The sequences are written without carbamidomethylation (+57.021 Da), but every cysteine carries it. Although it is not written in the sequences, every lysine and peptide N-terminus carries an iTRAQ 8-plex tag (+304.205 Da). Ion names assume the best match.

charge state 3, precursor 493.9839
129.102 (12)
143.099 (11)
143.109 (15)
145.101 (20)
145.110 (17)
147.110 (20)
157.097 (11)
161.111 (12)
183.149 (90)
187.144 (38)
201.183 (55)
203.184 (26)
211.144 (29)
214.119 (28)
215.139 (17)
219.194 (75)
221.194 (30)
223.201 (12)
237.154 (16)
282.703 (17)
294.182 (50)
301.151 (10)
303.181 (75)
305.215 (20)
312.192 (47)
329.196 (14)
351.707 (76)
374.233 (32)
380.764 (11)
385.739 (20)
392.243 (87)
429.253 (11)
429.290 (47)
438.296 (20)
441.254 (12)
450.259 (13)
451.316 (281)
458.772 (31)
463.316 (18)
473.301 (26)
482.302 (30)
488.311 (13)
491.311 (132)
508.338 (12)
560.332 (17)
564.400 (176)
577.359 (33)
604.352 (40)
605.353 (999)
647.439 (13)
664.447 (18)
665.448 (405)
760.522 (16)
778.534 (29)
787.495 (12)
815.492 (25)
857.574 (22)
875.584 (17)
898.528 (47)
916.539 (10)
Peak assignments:
mz,ion
451.316,y1
564.400,y2
282.703,y2++
665.448,y3
778.534,y4
875.584,y5
438.296,y5++
392.243,b1
491.311,b2
605.353,b3
815.492,b5
916.539,b6
647.439,y3-H2O
760.522,y4-H2O
380.764,y4-H2O++
857.574,y5-H2O
429.290,y5-H2O++
473.301,b2-H2O
898.528,b6-H2O
463.316,a2
577.359,a3
787.495,a5
488.311,p-NH3+++
183.149,internal PL-CO
187.144,internal LT-CO
211.144,internal PL
214.119,internal VN
215.139,internal LT
294.182,internal PLT-H2O
312.192,internal PLT
305.215,whole tag
Proposed peptide: SVNPLTLK
Probability: 99%
Other contenders: none
Modifications: only the fixed ones
Formula: C53[13C]14H118N16[15N]2O18
Error: +1.1 ppm
Order taken from the database: none

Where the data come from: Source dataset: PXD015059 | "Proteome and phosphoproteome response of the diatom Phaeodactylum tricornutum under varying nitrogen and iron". The sample under study is from Phaeodactylum tricornutum. The mass spectrometer used for acquisition was LTQ Orbitrap Velos.